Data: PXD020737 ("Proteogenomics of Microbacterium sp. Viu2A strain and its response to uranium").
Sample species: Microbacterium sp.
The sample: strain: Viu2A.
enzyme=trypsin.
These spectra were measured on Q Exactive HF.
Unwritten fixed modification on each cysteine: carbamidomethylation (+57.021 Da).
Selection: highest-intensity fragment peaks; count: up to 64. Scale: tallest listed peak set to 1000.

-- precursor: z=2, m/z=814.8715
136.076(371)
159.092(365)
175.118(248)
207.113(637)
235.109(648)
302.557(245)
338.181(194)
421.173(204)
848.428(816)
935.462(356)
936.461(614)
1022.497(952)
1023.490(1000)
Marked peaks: Y immonium at 136.076, W immonium at 159.092, y1 at 175.118, a2 at 207.113, b2 at 235.109, y2 at 338.181, b4 at 421.173, y7 at 848.428, y8 at 935.462, y9 at 1022.497
Proposed peptides:
1) AYADWSSPVNAEYR (confidence 0.99)
PTMs: none
Molecular formula: C73H101N19O24
Backbone bonds with an ion: 7 of 13